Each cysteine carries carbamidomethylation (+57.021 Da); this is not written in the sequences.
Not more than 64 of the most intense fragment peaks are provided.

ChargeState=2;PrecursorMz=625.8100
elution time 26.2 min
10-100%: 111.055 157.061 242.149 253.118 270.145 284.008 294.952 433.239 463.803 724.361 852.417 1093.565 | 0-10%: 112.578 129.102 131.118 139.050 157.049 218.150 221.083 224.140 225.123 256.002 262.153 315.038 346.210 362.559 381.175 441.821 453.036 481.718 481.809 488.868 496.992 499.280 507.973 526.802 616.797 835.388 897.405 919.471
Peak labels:
y9	1093.565
y7	852.417
b2-H2O	253.118
y6	724.361
y4	433.239
parent-H2O²⁺	616.797
y2	218.150
y7-NH3	835.388
y3	346.210
b3-H2O	381.175
y1-H2O	129.102
Peptide call: [Acetyl]-DLQQYQSQAK
Reliability: 90%
Lower-ranked matches: -
Theoretical neutral mass: 1249.5939 Da
Bond coverage: 6 of 9
Protein match: Vesicle-trafficking protein SEC22b (SEC22B, O75396)
Protein's organism: Homo sapiens
Precursor neutral mass: 1249.605 Da
Stretches of unproven order: L2-Q3, Y5-Q6, A9-K10

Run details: The sample was prepared from Homo sapiens. Digestion: trypsin. For these spectra the fragmentation method was HCD.